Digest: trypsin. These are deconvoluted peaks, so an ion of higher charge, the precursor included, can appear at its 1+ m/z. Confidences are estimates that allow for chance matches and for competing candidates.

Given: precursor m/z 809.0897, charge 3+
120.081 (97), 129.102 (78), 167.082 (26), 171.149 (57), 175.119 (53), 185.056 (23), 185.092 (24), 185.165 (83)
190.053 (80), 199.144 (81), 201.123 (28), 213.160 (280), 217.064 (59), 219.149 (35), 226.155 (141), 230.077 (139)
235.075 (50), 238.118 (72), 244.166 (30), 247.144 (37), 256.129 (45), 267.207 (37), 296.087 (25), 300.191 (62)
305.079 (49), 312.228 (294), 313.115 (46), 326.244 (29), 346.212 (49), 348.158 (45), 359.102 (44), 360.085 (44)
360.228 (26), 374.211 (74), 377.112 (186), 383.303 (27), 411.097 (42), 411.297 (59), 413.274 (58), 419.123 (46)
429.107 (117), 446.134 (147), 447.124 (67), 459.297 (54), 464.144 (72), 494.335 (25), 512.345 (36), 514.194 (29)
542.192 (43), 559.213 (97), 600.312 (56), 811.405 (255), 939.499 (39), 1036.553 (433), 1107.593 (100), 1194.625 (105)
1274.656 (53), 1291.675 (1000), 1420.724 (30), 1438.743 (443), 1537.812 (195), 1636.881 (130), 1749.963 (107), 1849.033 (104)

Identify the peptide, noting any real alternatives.
* DNM[+15.9949]SIVLVVFPSAPKPNPEAQR	very high, 99%

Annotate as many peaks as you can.
175.119 [y1 +R], 374.211 [y3 +AQ], 600.312 [y5 +PE], 811.405 [y7 +PN], 939.499 [y8 +K], 1036.553 [y9 +P], 1107.593 [y10 +A], 1194.625 [y11 +S], 1291.675 [y12 +P], 1438.743 [y13 +F], 1537.812 [y14 +V], 1636.881 [y15 +V], 1749.963 [y16 +L], 1849.033 [y17 +V], 230.077 [b2 +DN], 377.112 [b3 +M[+15.9949]], 464.144 [b4 +S], 1274.656 [y12-17], 1420.724 [y13-18], 313.115 [b3-64], 359.102 [b3-18], 360.085 [b3-17], 446.134 [b4-18], 559.213 [b5-18], 167.082 [int PS-18], 171.149 [int VV-28], 185.092 [int PS], 185.165 [int IV-28], 199.144 [int VV], 201.123 [int SI], 213.160 [int IV], 217.064 [int M[+15.9949]S-18], 219.149 [int VF-28], 226.155 [int PK], 235.075 [int M[+15.9949]S], 238.118 [int PSA-18], 247.144 [int VF], 256.129 [int PSA], 300.191 [int SIV], 312.228 [int VLV], 326.244 [int IVL], 346.212 [int VVF], 348.158 [int M[+15.9949]SI], 411.297 [int VLVV], 413.274 [int SIVL], 459.297 [int LVVF], 120.081 [imm(F)]

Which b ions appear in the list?
b2, b3 and b4.

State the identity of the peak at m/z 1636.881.
Ion y15 is the peak at m/z 1636.881: the last 15 residues (VVFPSAPKPNPEAQR), charge 1+.